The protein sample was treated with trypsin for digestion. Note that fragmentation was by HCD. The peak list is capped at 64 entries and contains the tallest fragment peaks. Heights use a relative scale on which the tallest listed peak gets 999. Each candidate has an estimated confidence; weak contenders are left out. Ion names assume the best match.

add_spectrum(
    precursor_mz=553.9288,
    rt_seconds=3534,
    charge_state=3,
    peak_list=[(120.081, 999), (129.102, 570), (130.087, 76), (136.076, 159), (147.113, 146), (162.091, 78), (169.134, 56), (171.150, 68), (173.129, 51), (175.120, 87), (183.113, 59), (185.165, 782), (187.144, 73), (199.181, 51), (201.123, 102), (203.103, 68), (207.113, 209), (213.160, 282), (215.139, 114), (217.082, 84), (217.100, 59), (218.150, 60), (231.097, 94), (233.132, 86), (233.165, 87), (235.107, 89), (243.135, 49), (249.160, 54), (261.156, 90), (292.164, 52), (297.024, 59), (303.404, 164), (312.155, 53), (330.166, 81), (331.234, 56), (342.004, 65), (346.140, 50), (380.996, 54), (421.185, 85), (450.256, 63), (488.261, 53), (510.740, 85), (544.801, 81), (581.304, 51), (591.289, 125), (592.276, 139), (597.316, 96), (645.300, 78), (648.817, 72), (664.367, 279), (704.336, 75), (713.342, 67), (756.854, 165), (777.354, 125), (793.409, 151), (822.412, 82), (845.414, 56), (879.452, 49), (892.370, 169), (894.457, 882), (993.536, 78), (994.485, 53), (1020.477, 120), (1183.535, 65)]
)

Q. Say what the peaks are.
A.
mz,ion
147.113,y1 +K
261.156,y2 +N
421.185,y3 +C[Carbamidomethyl]
591.289,y5 +GL
777.354,y7 +GE
892.370,y8 +D
1020.477,y9 +K
510.740,y9^2+
1183.535,y10 +Y
592.276,y10^2+
648.817,y11^2+ +L
713.342,y12^2+ +E
756.854,y13^2+ +S
235.107,b2 +FS
129.102,y1-H2O
130.087,y1-NH3
704.336,y12-H2O^2+
217.100,b2-H2O
346.140,b3-H2O
207.113,a2
312.155,internal SEL-H2O
330.166,internal SEL
120.081,imm(F)
136.076,imm(Y)

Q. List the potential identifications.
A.
1) FSELYKDGEGLC[Carbamidomethyl]NK (near certain, 99%)

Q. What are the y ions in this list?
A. y1, y2, y3, y5, y7, y8, y9, y10, y11, y12 and y13.

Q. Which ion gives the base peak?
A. m/z 120.081: imm(F), the immonium ion of phenylalanine.